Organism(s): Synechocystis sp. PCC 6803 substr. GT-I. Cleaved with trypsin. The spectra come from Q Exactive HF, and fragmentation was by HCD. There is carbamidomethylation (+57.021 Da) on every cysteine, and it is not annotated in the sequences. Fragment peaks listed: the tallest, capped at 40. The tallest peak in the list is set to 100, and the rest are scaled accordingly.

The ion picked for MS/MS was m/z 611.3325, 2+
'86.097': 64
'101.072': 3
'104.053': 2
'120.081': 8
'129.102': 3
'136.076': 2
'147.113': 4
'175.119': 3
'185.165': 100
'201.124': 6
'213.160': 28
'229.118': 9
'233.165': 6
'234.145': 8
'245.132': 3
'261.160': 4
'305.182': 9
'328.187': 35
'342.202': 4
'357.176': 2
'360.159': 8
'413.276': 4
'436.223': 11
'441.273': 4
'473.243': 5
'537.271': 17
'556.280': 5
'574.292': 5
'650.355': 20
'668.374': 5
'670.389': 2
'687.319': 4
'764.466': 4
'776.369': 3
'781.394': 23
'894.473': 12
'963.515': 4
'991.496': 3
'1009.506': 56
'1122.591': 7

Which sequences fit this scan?
VIDLMLTMASK, firm

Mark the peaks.
185.17 [a2], 86.10 [immonium L/I], 1009.51 [y9], 328.19 [b3], 213.16 [b2], 781.39 [y7], 650.36 [y6], 537.27 [y5], 894.47 [y8], 436.22 [y4], 305.18 [y3], 229.12 [internal ID], 360.16 [internal DLM], 234.15 [y2], 1122.59 [y10], 201.12 [internal ID-CO], 473.24 [internal IDLM], 147.11 [y1], 413.28 [a4], 441.27 [b4], 342.20 [internal IDL], 991.50 [y9-H2O], 129.10 [y1-H2O], 245.13 [internal LM], 104.05 [immonium M]

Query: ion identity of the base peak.
m/z 185.165 is labelled a2, which refers to the first 2 residues (VI), charge 1+, minus CO.